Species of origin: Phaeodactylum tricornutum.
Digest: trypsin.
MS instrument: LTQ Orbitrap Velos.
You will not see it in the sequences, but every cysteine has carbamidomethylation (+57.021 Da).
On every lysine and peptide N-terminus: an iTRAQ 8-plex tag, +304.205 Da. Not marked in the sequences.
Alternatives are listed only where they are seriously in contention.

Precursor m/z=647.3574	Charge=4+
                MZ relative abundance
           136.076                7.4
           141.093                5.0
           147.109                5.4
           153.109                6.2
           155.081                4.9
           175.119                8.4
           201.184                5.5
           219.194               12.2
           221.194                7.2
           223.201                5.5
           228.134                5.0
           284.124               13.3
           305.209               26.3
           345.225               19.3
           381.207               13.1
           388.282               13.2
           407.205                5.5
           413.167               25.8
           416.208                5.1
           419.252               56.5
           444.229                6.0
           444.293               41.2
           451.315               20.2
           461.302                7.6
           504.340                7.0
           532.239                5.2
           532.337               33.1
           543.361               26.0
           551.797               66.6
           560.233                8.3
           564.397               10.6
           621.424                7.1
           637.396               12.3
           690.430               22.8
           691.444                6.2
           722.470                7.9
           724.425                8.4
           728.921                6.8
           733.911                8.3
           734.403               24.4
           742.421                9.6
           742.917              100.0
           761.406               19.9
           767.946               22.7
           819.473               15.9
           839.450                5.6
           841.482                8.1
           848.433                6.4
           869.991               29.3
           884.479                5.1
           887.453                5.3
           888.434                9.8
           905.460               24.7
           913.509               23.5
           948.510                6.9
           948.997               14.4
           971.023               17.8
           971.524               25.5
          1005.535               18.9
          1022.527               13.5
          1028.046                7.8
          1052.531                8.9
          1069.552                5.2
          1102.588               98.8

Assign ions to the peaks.
175.119 = y1 +R; 345.225 = y3 +AV; 444.293 = y4 +V; 543.361 = y5 +V; 690.430 = y6 +F; 819.473 = y7 +E; 948.510 = y8 +E; 1005.535 = y9 +G; 1102.588 = y10 +P; 551.797 = y10^2; 767.946 = y11^2 +K; 841.482 = y12^2 +F; 869.991 = y13^2 +G; 913.509 = y14^2 +S; 971.023 = y15^2 +D; 1028.046 = y16^2 +N; 419.252 = b1 +N; 532.337 = b2 +L; 761.406 = b4 +ND; 848.433 = b5 +S; 905.460 = b6 +G; 1052.531 = b7 +F; 742.917 = b8^2 +K; 884.479 = b11^2 +PGE; 948.997 = b12^2 +E; 1022.527 = b13^2 +F; 887.453 = b6-H2O; 888.434 = b6-NH3; 733.911 = b8-H2O^2; 734.403 = b8-NH3^2; 504.340 = a2; 155.081 = int. PG; 228.134 = int. LN; 284.124 = int. PGE; 413.167 = int. PGEE; 560.233 = int. PGEEF; 637.396 = int. GFK; 724.425 = int. SGFK; 971.524 = y15^2 iso1

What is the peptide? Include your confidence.
NLNDSGFKPGEEFVVAVR (prob. 0.99)

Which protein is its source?
Uncharacterized protein (PHATRDRAFT_48468, B7G789), residues 263 to 280.

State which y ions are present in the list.
y1, y3, y4, y5, y6, y7, y8, y9, y10, y11, y12, y13, y14, y15 and y16.